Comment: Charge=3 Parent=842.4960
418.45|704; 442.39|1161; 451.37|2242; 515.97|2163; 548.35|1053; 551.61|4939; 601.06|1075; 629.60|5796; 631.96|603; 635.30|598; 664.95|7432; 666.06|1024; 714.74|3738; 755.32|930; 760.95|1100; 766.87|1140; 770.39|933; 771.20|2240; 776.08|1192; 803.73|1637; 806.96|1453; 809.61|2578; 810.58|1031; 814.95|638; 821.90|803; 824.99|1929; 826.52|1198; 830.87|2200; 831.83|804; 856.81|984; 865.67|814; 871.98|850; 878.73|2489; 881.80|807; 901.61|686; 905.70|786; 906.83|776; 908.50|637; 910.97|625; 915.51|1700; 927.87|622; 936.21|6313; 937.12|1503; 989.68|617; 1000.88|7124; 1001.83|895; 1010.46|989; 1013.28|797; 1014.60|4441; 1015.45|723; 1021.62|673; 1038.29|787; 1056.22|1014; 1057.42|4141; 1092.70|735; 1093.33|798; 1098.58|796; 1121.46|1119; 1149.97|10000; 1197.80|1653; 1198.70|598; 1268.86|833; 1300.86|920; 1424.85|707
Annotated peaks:
  451.37 y1
  442.39 y2(2+)
  515.97 y3(2+)
  551.61 y4(2+)
  601.06 y5(2+)
  629.60 y6(2+)
  664.95 y7(2+)
  714.74 y8(2+)
  771.20 y9(2+)
  878.73 y11(2+)
  936.21 y12(2+)
  1000.88 y13(2+)
  1057.42 y14(2+)
  1092.70 y15(2+)
  1121.46 y16(2+)
  1149.97 y17(2+)
  766.87 y17(3+)
  809.61 y18(3+)
  770.39 b8
  1098.58 b11
  1197.80 b12
  1424.85 b15
  821.90 b17(2+)
  1038.29 b18(2+)
  865.67 y2-18
  1198.70 b12 13C
Ranked matches: {"VQGGALEDSQLVAGVAFK[TMTpro]K[TMTpro]": "99%"}
Modifications: a TMTpro tag on K18 and a TMTpro tag on K19
Formula: C101[13C]14H191N25[15N]4O33
Calculated monoisotopic mass: 2524.4510 Da
Precursor mass error: +6.0 ppm
Explained intensity: 64%
Neutral mass: 2524.466 Da
Residues the ladder does not order: S9-Q10

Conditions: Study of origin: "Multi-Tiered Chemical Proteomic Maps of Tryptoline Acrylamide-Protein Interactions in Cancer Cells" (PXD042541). Sample source (organism): Homo sapiens. The study maps protein targets of stereochemically defined, alkyne-tagged tryptoline acrylamide electrophiles (stereoprobes) in human cancer cells. It combines protein-directed and cysteine-directed activity-based protein profiling of compound-treated cells. Each run appears to combine several compound treatments in one multiplexed sample. Sample details: strain: Ramos; material: cells. The digestion used trypsin. How were the ions fragmented? By CID. Fragment tolerance: 0.5 m/z.